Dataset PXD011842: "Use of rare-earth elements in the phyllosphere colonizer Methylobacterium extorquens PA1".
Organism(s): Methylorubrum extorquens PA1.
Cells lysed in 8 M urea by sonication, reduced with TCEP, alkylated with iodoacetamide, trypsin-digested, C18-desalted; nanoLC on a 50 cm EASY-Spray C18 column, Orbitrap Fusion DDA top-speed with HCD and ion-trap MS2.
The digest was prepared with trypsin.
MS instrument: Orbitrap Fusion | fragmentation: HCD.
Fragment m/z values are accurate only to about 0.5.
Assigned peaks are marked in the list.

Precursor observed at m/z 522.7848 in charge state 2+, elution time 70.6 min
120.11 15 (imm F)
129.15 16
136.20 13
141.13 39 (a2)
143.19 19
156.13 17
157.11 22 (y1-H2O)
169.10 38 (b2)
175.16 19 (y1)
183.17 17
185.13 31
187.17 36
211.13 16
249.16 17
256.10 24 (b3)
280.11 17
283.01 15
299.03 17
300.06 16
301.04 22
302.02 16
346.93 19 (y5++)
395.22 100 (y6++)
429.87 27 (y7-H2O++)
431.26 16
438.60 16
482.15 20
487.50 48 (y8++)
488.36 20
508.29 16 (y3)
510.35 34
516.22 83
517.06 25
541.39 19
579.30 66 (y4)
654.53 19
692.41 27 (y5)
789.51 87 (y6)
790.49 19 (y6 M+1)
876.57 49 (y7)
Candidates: {"APSPLAFWR": "99%"}
PTMs: none | Calculated mass: 1043.5553 Da | Mass error: -0.2 ppm | Matched intensity: 53% | Cleavages seen: 7 of 8 | Organism: Methylorubrum extorquens